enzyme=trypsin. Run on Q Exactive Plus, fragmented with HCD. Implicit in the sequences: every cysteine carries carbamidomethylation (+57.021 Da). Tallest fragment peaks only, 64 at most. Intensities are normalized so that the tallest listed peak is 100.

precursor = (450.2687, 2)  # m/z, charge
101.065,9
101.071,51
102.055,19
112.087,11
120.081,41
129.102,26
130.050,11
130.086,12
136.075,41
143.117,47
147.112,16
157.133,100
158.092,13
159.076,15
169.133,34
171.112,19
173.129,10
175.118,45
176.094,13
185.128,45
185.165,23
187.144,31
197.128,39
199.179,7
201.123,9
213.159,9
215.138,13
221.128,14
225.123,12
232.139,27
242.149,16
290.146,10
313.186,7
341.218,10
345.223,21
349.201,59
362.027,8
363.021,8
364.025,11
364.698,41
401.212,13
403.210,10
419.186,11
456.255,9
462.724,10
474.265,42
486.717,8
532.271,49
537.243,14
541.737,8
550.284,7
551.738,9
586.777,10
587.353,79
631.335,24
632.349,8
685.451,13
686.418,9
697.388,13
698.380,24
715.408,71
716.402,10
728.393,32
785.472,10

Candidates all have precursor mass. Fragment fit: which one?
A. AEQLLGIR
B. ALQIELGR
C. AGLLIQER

B
Matched b and y ions: 2 for A, 8 for B and 2 for C.

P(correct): 99%
Fragment annotation: [(101.071, "imm. Q"), (102.055, "imm. E"), (112.087, "imm. R-NH3"), (157.133, "a2"), (158.092, "y1-NH3"), (175.118, "y1"), (185.128, "b2"), (232.139, "y2"), (313.186, "b3"), (345.223, "y3"), (349.201, "y6-H2O 2+"), (456.255, "y4-H2O"), (474.265, "y4"), (587.353, "y5"), (698.380, "y6-NH3"), (715.408, "y6")]